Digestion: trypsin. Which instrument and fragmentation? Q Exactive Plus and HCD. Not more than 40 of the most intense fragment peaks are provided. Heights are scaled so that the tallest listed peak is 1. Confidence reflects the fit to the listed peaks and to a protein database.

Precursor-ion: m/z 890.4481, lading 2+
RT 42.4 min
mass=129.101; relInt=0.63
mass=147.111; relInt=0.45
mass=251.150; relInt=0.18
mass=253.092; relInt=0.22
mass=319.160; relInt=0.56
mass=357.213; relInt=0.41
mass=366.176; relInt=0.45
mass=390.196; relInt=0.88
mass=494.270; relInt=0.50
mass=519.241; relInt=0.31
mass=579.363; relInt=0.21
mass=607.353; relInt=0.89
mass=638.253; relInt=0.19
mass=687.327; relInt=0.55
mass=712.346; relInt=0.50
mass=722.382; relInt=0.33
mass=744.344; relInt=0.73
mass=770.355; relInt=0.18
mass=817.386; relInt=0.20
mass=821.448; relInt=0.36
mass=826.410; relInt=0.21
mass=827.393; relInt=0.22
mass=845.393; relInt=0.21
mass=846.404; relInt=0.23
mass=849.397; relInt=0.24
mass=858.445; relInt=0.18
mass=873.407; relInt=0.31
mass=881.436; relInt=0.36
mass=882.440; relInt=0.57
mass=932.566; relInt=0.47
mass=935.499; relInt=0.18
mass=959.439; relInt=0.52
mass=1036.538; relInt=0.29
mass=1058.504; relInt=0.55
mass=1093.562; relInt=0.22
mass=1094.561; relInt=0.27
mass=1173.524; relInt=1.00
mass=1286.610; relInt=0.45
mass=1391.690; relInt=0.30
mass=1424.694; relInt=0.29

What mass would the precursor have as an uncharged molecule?
Neutral mass: 1778.882 Da; formula: (m/z − 1.00728) × 2.

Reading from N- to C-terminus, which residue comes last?
Lysine, i.e. K.

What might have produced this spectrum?
KLDHIDVNTGPAEAGDK, high, 99%

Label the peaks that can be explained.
{"129.101": "y1-H2O", "147.111": "y1", "251.150": "HI internal", "253.092": "DH internal", "319.160": "y3", "357.213": "b3", "366.176": "LDH internal", "390.196": "y4", "494.270": "b4", "519.241": "y5", "607.353": "b5", "687.327": "y7", "712.346": "y14(2+)", "722.382": "b6", "744.344": "y8", "817.386": "b16(2+)", "821.448": "b7", "826.410": "y16(2+)", "827.393": "y9-H2O", "845.393": "y9", "881.436": "p-H2O(2+)", "935.499": "b8", "959.439": "y10", "1036.538": "b9", "1058.504": "y11", "1093.562": "b10", "1094.561": "b10+i", "1173.524": "y12", "1286.610": "y13"}

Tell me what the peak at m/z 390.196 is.
m/z 390.196 = y4; the last 4 residues (AGDK), charge 1+.

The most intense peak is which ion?
The peak at m/z 1173.524 belongs to y12, i.e. the last 12 residues (DVNTGPAEAGDK), charge 1+.